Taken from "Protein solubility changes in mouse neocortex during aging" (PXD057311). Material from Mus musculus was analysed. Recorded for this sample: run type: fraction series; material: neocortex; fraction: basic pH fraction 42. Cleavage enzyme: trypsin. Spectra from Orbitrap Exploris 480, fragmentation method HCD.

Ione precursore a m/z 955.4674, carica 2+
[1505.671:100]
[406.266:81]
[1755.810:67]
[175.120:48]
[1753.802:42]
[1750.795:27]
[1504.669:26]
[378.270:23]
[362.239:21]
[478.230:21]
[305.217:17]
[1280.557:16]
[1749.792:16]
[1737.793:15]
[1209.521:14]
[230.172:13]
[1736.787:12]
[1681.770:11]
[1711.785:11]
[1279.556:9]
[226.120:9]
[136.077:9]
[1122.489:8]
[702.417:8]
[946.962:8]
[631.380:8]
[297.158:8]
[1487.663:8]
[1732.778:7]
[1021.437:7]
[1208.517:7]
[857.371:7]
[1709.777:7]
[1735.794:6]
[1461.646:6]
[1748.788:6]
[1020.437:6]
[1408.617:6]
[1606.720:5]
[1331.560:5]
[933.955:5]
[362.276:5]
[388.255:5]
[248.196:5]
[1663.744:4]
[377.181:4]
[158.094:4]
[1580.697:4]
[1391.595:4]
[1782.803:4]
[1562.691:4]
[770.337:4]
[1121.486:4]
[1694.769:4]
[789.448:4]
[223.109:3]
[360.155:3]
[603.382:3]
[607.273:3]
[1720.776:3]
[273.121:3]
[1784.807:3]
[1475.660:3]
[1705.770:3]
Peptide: (+304.21)-TPQASTYSYETSDR
Match probability: 99%
PTMs: a TMTpro tag on the N-terminus | Calculated monoisotopic mass: 1908.9026 Da | Matched intensity: 39% | Backbone bonds with an ion: 11 of 13 | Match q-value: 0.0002 | Taxon: Mus musculus | Measured neutral mass: 1908.920 Da | Residues the ladder does not order: P2-Q3, S12-D13
Peak annotations: immonium Y (136.08) | y1-NH3+ (158.09) | y1+ (175.12) | y2-NH3+ (273.12) | int. PQA (297.16) | intact tag (305.22) | y3-NH3+ (360.16) | y3+ (377.18) | a1+ (378.27) | b1+ (406.27) | y4+ (478.23) | a3+ (603.38) | y5+ (607.27) | b3+ (631.38) | b4+ (702.42) | y6+ (770.34) | b5+ (789.45) | y7+ (857.37) | p-NH3++ (946.96) | y8+ (1020.44) | y9+ (1121.49) | y10+ (1208.52) | y11+ (1279.56) | y13+ (1504.67)